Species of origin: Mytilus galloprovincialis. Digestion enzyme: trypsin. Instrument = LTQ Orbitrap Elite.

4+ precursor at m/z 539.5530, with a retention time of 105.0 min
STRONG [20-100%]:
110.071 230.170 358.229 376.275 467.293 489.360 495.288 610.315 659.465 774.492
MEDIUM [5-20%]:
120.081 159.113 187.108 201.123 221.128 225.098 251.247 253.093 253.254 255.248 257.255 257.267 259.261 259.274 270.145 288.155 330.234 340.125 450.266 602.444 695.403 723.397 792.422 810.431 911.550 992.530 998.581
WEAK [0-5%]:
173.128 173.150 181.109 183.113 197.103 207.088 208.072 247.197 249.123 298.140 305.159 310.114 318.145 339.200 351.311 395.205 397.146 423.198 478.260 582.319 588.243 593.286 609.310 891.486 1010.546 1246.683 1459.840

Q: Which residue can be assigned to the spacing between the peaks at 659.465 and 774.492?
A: gap=115.027; residue=aspartate (D); residue mass=115.027

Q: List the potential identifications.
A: [TMT6plex]-QHDISVTFSHDGLLK[TMT6plex]
Certainty: very strong

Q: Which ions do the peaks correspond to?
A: 376.275 [y1 +K[TMT6plex]], 489.360 [y2 +L], 602.444 [y3 +L], 659.465 [y4 +G], 330.234 [y4^2], 774.492 [y5 +D], 911.550 [y6 +H], 998.581 [y7 +S], 358.229 [b1 +[TMT6plex]-Q], 495.288 [b2 +H], 610.315 [b3 +D], 723.397 [b4 +I], 810.431 [b5 +S], 1010.546 [b7 +VT], 478.260 [b2-17], 593.286 [b3-17], 792.422 [b5-18], 891.486 [b6-18], 992.530 [b7-18], 467.293 [a2], 582.319 [a3], 695.403 [a4], 159.113 [SV-28 internal], 173.128 [IS-28 internal], 183.113 [IS-18 internal], 187.108 [SV internal], 197.103 [SH-28 internal], 201.123 [IS internal], 207.088 [SH-18 internal], 221.128 [TF-28 internal], 225.098 [SH internal], 249.123 [TF internal], 253.093 [HD internal], 270.145 [SVT-18 internal], 288.155 [SVT internal], 310.114 [HDG internal], 340.125 [SHD internal], 397.146 [SHDG internal], 423.198 [HDGL internal], 110.071 [H immonium], 120.081 [F immonium], 230.170 [cleaved tag]

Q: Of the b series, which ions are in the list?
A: b1, b2, b3, b4, b5 and b7.

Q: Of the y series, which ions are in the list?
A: y1, y2, y3, y4, y5, y6 and y7.